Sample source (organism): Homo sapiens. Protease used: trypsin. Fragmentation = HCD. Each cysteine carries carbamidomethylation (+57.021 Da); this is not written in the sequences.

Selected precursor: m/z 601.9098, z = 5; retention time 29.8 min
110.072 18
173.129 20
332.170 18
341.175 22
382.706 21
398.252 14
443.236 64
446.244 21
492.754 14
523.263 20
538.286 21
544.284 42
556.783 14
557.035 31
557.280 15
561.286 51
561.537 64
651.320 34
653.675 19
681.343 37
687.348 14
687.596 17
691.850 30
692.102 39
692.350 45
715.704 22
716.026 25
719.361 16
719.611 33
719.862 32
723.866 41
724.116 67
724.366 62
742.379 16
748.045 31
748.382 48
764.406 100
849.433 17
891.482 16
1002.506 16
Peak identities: {"imm(H)": 110.07, "y6-H2O(2+)": 332.17, "y6(2+)": 341.18, "b7(2+)": 382.71, "b3": 398.25, "y4": 443.24, "y8(2+)": 446.24, "y10(2+)": 538.29, "y5": 544.28, "y18(3+)": 653.68, "y6": 681.34, "y21(3+)": 748.05, "y21(3+) iso1": 748.38, "b7": 764.41, "y8": 891.48, "parent(3+)": 1002.51}
Peptide: IQRPPGDPGEEESTRAPLPSPLHTPGNR 90%
PTMs: none
Precursor mass error: +0.4 ppm
Bond coverage: 8 of 27
From protein: Uncharacterized protein C8orf58 (C8orf58, Q8NAV2)
Taxon: Homo sapiens
Measured neutral mass: 3004.513 Da
Residues the ladder does not order: I1-R3, P4-D7, P8-E10, E11-L18, P19-S20, P21-L22, P25-R28